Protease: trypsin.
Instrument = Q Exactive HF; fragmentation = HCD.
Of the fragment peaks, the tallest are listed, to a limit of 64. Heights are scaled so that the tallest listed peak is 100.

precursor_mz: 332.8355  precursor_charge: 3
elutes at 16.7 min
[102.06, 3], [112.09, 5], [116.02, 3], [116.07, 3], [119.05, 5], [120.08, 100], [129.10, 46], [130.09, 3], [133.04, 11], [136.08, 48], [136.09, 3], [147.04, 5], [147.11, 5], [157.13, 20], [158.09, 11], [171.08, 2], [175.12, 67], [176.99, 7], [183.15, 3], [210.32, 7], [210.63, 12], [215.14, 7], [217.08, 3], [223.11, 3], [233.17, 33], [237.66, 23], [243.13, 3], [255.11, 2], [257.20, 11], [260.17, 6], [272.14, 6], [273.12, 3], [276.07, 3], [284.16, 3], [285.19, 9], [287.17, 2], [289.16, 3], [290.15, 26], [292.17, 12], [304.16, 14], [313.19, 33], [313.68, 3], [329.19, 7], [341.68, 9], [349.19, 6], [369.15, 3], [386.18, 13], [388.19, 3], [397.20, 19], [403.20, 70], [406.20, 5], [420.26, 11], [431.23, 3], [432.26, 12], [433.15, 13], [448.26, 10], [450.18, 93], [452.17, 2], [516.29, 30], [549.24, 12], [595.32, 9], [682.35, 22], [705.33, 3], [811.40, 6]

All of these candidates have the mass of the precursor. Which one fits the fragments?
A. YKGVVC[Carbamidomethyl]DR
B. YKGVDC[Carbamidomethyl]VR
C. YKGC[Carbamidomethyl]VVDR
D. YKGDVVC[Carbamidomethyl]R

Option A. How many b and y ions does each candidate match? 8 for A, 6 for B, 6 for C and 4 for D.

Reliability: secure
Fragment annotation: 112.09 (Imm-R-NH3) | 133.04 (Imm-C(cam)) | 136.08 (Imm-Y) | 158.09 (y1-NH3) | 175.12 (y1) | 217.08 (y3-NH3²⁺) | 272.14 (y2-H2O) | 273.12 (y2-NH3) | 285.19 (int KGV) | 290.15 (y2) | 292.17 (b2) | 349.19 (b3) | 420.26 (a4) | 431.23 (b4-NH3) | 433.15 (y3-NH3) | 448.26 (b4) | 450.18 (y3) | 549.24 (y4) | 705.33 (y6)